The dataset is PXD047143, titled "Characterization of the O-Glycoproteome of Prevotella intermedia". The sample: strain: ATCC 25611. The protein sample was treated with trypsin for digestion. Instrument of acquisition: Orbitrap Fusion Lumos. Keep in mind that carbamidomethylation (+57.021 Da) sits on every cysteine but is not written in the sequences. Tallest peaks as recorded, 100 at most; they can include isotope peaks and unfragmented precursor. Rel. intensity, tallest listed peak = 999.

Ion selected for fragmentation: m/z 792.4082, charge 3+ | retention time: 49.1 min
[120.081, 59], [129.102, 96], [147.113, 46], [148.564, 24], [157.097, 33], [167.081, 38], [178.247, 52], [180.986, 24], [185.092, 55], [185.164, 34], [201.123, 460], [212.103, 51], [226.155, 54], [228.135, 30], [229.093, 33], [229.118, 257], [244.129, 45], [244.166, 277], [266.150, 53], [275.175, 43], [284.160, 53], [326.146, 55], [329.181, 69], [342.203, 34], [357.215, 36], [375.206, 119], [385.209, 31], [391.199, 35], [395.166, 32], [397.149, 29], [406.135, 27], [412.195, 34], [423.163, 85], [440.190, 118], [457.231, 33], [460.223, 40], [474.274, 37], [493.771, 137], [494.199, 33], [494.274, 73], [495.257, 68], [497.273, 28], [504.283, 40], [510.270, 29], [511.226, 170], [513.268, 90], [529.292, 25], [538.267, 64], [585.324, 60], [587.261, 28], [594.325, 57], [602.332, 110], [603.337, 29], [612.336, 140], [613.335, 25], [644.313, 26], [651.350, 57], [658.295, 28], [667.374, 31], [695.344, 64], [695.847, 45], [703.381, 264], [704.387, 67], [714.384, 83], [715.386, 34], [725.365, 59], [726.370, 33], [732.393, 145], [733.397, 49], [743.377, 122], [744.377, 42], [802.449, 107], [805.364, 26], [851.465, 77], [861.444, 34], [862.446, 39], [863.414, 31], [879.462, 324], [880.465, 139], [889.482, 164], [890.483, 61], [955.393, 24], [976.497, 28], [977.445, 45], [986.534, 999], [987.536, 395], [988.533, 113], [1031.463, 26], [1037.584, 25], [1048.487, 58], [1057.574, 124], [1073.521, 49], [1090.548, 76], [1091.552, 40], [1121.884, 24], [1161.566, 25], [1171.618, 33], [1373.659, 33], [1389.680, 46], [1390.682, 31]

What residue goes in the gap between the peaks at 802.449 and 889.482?
The step is 87.033; serine (S) has residue mass 87.032 and matches it.

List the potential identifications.
DLIDKFFPNNNAPSVTGAVMPK, probability 99%

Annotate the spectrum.
| m/z | ion |
|---|---|
| 986.534 | y10 |
| 201.123 | a2 |
| 987.536 | y10 M+1 |
| 879.462 | b7 |
| 244.166 | y2 |
| 703.381 | y7 |
| 229.118 | b2 |
| 511.226 | int(PNNNA) |
| 889.482 | y9 |
| 732.393 | b6 |
| 880.465 | b7 M+1 |
| 493.771 | y10²⁺ |
| 1057.574 | y11 |
| 375.206 | y3 |
| 440.190 | int(PNNN) |
| 988.533 | y10 M+2 |
| 602.332 | y6 |
| 802.449 | y8 |
| 129.102 | y1-H2O |
| 513.268 | int(PSVTGA) |
| 714.384 | b6-H2O |
| 851.465 | a7 |
| 1090.548 | b9 |
| 494.274 | y10²⁺ M+1 |
| 329.181 | int(VTGA) |
| 704.387 | y7 M+1 |
| 695.344 | b12²⁺ |
| 538.267 | int(DKFF) |
| 890.483 | y9 M+1 |
| 585.324 | b5 |
| 120.081 | immonium F |
| 185.092 | int(PS) |
| 326.146 | int(PNN) |
| 226.155 | y2-H2O |
| 284.160 | b5-H2O²⁺ |
| 212.103 | int(PN) |
| 1073.521 | b9-NH3 |
| 733.397 | b6 M+1 |
| 1389.680 | b12 |
| 147.113 | y1 |
| 244.129 | int(DK) |
| 695.847 | b12²⁺ M+1 |
| 504.283 | int(IDKF) |
| 1091.552 | b9 M+1 |
| 167.081 | int(PS-H2O) |
| 474.274 | y4 |
| 357.215 | int(IDK) |
| 391.199 | int(DKF) |
| 715.386 | b6-H2O M+1 |
| 861.444 | b7-H2O |
| 342.203 | b3 |
| 457.231 | b4 |
| 229.093 | int(NN) |
| 157.097 | int(PS-CO) |
| 1171.618 | y12 |
| 1390.682 | b12 M+1 |
| 385.209 | int(PSVT) |
| 228.135 | int(GAV) |
| 603.337 | y6 M+1 |
| 529.292 | y11²⁺ |

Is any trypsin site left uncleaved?
missed=1; after K5.

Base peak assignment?
m/z: 986.534 | Ion: y10 | Description: the last 10 residues (PSVTGAVMPK), charge 1+